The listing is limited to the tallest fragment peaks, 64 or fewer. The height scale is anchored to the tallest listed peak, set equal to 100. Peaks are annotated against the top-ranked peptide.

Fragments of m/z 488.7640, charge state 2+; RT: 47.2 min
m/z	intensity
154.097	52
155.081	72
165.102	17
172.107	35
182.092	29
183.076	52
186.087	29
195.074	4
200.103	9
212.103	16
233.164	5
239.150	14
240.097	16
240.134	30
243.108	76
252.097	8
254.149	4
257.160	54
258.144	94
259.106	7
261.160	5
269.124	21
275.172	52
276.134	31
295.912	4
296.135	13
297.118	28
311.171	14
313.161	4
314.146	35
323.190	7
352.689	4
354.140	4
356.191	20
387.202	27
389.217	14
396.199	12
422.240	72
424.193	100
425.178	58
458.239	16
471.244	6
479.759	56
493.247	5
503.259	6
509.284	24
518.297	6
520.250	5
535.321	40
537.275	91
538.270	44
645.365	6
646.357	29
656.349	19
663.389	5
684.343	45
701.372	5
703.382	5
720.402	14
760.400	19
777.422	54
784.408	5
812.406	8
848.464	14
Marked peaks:
ion	m/z
a2	172.107
b2-18	182.092
b2-17	183.076
int. GQ	186.087
b2	200.103
int. LF-28	233.164
b3-17	240.097
int. GGQ	243.108
y2-18	257.160
y2-17	258.144
int. LF	261.160
y2	275.172
int. FQ	276.134
b4-18	296.135
b4-17	297.118
b4	314.146
int. GGQL	356.191
y7^2+	389.217
y3	422.240
b5-18	424.193
b5-17	425.178
precursor-18^2+	479.759
y4-17	518.297
y4	535.321
b6-18	537.275
y5-17	646.357
y5	663.389
b7-18	684.343
y6-17	703.382
y6	720.402
y7-17	760.400
y7	777.422
b8-18	812.406
y8	848.464
Interpretation: QAGGQLFQK (0.99)
Modifications: none
Monoisotopic mass: 975.5138 Da
Precursor error: -0.3 ppm
Share of listed intensity explained: 72%
Neutral mass: 975.513 Da

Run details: Proteolysis: trypsin. Instrument: Q Exactive.